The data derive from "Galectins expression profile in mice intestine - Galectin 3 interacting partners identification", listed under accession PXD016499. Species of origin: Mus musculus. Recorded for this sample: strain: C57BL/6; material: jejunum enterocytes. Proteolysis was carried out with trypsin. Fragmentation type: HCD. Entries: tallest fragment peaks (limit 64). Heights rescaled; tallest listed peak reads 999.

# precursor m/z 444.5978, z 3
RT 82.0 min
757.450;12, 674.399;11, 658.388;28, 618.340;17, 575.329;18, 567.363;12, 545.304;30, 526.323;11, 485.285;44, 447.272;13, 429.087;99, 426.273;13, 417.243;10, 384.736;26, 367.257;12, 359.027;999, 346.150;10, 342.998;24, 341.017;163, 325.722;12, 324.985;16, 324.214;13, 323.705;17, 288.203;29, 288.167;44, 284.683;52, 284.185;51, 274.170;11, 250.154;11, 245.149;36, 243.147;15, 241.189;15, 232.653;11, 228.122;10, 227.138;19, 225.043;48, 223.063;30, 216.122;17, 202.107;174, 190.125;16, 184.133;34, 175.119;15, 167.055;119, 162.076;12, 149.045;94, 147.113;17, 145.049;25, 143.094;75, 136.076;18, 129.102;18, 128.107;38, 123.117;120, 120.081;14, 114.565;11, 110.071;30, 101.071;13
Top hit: [Delta:H(2)C(2)]-LGLHQVLQELR
Confidence in the match: low
Assignments:
imm. Q 101.07
imm. H 110.07
y1+ 175.12
b5++ 288.17
y2+ 288.20
y3+ 417.24
b4+ 447.27
y4+ 545.30
b5+ 575.33
y5+ 658.39
b6+ 674.40
y6+ 757.45